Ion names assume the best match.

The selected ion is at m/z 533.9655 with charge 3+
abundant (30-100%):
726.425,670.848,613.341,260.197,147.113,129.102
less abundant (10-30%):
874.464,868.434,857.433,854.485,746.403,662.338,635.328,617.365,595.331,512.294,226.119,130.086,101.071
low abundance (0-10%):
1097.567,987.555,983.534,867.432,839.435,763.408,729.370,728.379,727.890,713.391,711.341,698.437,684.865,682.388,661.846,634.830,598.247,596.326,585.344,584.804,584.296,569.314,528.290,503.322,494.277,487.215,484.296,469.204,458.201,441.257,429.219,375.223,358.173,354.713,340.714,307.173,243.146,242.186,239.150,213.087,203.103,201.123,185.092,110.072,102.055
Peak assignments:
- 147.113: y(1)
- 260.197: y(2)
- 375.223: y(3)
- 503.322: y(4)
- 617.365: y(5)
- 746.403: y(6)
- 874.464: y(7)
- 987.555: y(8)
- 494.277: y(8) 2+
- 441.257: b(4)
- 512.294: b(5)
- 613.341: b(6)
- 307.173: b(6) 2+
- 726.425: b(7)
- 854.485: b(8)
- 983.534: b(9)
- 1097.567: b(10)
- 670.848: b(12) 2+
- 129.102: y(1)-H2O
- 130.086: y(1)-NH3
- 242.186: y(2)-H2O
- 729.370: y(6)-NH3
- 857.433: y(7)-NH3
- 429.219: y(7)-NH3 2+
- 239.150: b(2)-NH3
- 595.331: b(6)-H2O
- 354.713: b(7)-H2O 2+
- 661.846: b(12)-H2O 2+
- 662.338: b(12)-NH3 2+
- 484.296: a(5)
- 585.344: a(6)
- 528.290: parent-NH3 3+
- 243.146: int(NK)
- 358.173: int(NKD)
- 487.215: int(ENKD)
- 101.071: immonium Q
- 102.055: immonium E
Candidate: VRQGATLQENKDIK
Confidence: very strong
Modifications: none
Calculated monoisotopic mass: 1598.8740 Da
Intensity explained: 77%
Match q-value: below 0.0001
Taxon: Akkermansia muciniphila
Observed mass: 1598.875 Da
Residues the ladder does not order: V1-G4

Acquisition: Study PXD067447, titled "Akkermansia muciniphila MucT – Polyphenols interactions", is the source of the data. Sample: Akkermansia muciniphila ATCC BAA-835. Sample details: strain: MucT (ATCC BAA-835); material: cells; medium: basal medium; treatment: vehicle control; time: 21 h. The sample was digested using trypsin. Fragmentation: HCD; instrument: Orbitrap Exploris 480.